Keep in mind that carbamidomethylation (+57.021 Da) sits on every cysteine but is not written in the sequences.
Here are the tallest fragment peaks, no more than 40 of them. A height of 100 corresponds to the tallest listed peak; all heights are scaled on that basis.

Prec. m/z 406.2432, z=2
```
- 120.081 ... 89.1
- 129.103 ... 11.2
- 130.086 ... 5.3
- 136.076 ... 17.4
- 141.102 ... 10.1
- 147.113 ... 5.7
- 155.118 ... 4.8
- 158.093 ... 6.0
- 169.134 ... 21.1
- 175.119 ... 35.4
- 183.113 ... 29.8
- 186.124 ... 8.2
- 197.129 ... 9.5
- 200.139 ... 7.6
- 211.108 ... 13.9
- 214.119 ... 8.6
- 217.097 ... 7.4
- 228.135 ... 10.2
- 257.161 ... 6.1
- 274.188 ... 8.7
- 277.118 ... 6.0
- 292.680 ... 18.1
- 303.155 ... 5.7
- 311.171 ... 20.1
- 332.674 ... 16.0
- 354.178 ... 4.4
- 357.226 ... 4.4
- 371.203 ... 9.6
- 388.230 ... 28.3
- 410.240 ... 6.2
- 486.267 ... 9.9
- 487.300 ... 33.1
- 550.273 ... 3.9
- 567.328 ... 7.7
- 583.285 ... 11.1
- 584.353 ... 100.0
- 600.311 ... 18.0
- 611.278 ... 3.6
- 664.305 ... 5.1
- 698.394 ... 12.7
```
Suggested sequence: INPVNVR
Confidence in the match: very strong
Alternatives: none
Mods: none
Precursor mass error: +0.8 ppm
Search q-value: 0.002
From protein: Transglutaminase-like domain protein (TDE_0089, Q73RJ9)
Location: 339-345
Protein's organism: Treponema denticola
Observed mass: 810.472 Da
Residues the ladder does not order: none
Fragment assignments: y1-NH3 (158.093); int(PV-CO) (169.134); y1 (175.119); int(VN-CO) (186.124); int(PV) (197.129); a2 (200.139); b2-NH3 (211.108); int(VN) (214.119); b2 (228.135); y2-NH3 (257.161); y2 (274.188); y5++ (292.680); int(NPV) (311.171); y3-NH3 (371.203); y3 (388.230); int(PVNV) (410.240); y4 (487.300); y5-NH3 (567.328); y5 (584.353); y6 (698.394)

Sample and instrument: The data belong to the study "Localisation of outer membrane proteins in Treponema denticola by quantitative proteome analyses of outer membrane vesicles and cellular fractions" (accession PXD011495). The sample material stems from Treponema denticola ATCC 35405. Proteolysis: trypsin. Instrument = Q Exactive; fragmentation = HCD.